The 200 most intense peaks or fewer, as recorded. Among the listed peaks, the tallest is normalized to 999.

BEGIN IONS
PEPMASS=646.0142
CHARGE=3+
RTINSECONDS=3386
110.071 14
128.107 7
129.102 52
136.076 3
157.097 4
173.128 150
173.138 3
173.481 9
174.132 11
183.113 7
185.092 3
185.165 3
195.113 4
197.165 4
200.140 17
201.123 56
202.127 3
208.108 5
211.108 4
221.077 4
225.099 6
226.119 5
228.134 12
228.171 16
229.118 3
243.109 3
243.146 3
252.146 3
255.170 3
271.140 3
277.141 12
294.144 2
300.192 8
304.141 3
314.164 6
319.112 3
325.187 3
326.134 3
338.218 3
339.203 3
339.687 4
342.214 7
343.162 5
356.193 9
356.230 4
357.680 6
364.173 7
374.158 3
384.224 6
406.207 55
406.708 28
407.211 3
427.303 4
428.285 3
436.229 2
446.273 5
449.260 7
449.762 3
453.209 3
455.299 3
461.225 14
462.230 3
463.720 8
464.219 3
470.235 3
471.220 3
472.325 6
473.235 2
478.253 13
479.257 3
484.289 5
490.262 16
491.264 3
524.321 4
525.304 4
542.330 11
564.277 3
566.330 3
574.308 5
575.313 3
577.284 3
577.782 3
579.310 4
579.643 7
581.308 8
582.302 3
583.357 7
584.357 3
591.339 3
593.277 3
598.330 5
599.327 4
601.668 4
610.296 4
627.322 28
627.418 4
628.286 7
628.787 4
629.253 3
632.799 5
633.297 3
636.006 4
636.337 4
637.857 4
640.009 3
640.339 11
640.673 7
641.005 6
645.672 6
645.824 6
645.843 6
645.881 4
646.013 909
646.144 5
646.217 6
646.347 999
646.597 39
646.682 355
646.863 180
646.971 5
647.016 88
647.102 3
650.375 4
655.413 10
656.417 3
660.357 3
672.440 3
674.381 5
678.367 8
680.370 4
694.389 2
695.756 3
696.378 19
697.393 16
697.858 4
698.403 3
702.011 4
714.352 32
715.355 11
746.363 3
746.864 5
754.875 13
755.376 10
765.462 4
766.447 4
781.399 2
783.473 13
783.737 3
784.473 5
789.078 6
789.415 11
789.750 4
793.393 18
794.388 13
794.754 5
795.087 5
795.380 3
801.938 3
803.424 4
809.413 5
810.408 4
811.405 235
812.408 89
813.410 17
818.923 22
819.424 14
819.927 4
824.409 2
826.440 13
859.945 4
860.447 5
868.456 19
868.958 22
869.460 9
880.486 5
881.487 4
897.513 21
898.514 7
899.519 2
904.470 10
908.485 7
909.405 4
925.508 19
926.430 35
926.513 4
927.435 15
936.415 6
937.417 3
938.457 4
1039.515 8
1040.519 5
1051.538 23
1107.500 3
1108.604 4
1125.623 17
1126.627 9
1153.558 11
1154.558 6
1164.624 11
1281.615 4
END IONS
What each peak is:
110.07 Imm-H
157.10 int(PS-CO)
173.13 a2
174.13 a2 M+1
183.11 b2-H2O
185.09 int(PS)
200.14 int(NL-CO)
201.12 b2
202.13 b2 M+1
221.08 y2
225.10 int(SH)
228.13 int(NL)
228.17 int(VK)
229.12 int(LD)
243.11 int(QN)
243.15 int(KN)
300.19 b3
314.16 y5++
342.21 int(VKN)
343.16 int(NLD)
356.19 int(NLQ)
356.23 int(KNL)
357.68 y6++
406.21 y7++
406.71 y7++ M+1
407.21 y7++ M+2
428.29 b4
449.26 b8++
449.76 b8++ M+1
455.30 int(IVKN)
463.72 y8++
464.22 y8++ M+1
470.24 int(NLQN)
471.22 int(QNLD)
473.24 y4-NH3
478.25 int(PSHR)
479.26 int(PSHR) M+1
484.29 int(KNLQ)
490.26 y4
491.26 y4 M+1
524.32 b5-H2O
525.30 b5-NH3
542.33 b5
577.28 y10++
577.78 y10++ M+1
579.31 y15+++
579.64 y15+++ M+1
591.34 int(PSHRI)
610.30 y5-NH3
627.32 y5
627.42 a6
632.80 y11-NH3++
633.30 y11-NH3++ M+1
640.01 prec-H2O+++
640.34 prec-NH3+++
640.67 prec-NH3+++ M+1
641.01 prec-NH3+++ M+2
646.01 prec+++
646.35 prec+++ M+1
646.68 prec+++ M+2
647.02 prec+++ M+3
655.41 b6
656.42 b6 M+1
678.37 int(PSHRIS)
697.86 y12++
714.35 y6
715.36 y6 M+1
746.36 y13-NH3++
746.86 y13-NH3++ M+1
754.88 y13++
755.38 y13++ M+1
765.46 b7-H2O
766.45 b7-NH3
783.47 b7
784.47 b7 M+1
793.39 y7-H2O
801.94 b14++
811.41 y7
812.41 y7 M+1
813.41 y7 M+2
818.92 y14++
819.42 y14++ M+1
819.93 y14++ M+2
859.95 y15-NH3++
860.45 y15-NH3++ M+1
868.46 y15++
868.96 y15++ M+1
869.46 y15++ M+2
880.49 b8-NH3
881.49 b8-NH3 M+1
897.51 b8
898.51 b8 M+1
899.52 b8 M+2
909.41 y8-NH3
926.43 y8
927.44 y8 M+1
1039.52 y9
1040.52 y9 M+1
1108.60 b10-NH3
1125.62 b10
1126.63 b10 M+1
1153.56 y10
1154.56 y10 M+1
1281.62 y11
Sequence: SIVKNLQNLDPSHRISD
Probability correct: 99%
Could also be: none close
Modifications: none | Intensity explained: 83% | Protein: Cholecystokinin (CCK, P06307) | Location: 78-94 | Protein's organism: Homo sapiens | Measured neutral mass: 1935.021 Da

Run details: organism=Homo sapiens. The sample: run type: fraction series; strain: SK-N-MC expressing HLA-A*02:01; material: cells; health: Ewing sarcoma; treatment: interferon gamma; dose: 100 IU/mL; time: 24 h; extract: HLA class I peptides (bb7.2 immunoprecipitation); fraction: 1. The peptides were not produced by a protease digestion step. The instrument in this experiment was Orbitrap Fusion; ions were fragmented by HCD.